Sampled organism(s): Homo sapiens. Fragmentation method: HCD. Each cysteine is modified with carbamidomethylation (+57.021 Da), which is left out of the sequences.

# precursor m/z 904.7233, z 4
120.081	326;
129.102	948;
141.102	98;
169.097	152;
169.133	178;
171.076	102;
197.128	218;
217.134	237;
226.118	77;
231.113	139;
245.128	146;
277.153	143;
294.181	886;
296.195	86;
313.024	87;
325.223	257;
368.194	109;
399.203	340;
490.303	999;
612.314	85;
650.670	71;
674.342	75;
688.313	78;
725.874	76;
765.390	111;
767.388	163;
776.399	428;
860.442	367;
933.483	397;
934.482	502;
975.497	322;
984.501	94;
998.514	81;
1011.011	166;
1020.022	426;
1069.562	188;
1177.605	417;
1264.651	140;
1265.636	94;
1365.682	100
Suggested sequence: GGKPQFGLGELSAHATPAFTAVLTSPFPASGMPVKF
Est. probability: 0.90
Elemental formula: C168H255N41O46S; Calculated mass: 3614.8596 Da; Bond coverage: 13 of 35; Measured neutral mass: 3614.864 Da; Stretches of unproven order: G1-A15, P17-A18, F19-T20, T24-S25, P26-F27, P28-A29, S30-M32, K35-F36
Matched peaks:
y2+ 294.181
y3++ 197.128
y4+ 490.303
y7+ 765.390
y9+ 933.483
y11+ 1177.605
y13+ 1365.682
b15++ 725.874
b16++ 776.399
b18++ 860.442
b20++ 984.501
b21++ 1020.022
b22++ 1069.562
y2-NH3+ 277.153
y13-H2O++ 674.342
b3-NH3+ 226.118
b16-H2O++ 767.388
b20-H2O++ 975.497
b21-H2O++ 1011.011
int PA-CO 141.102
int PA 169.097
int PF-CO 217.134
int PF 245.128
int PVK 325.223
imm F 120.081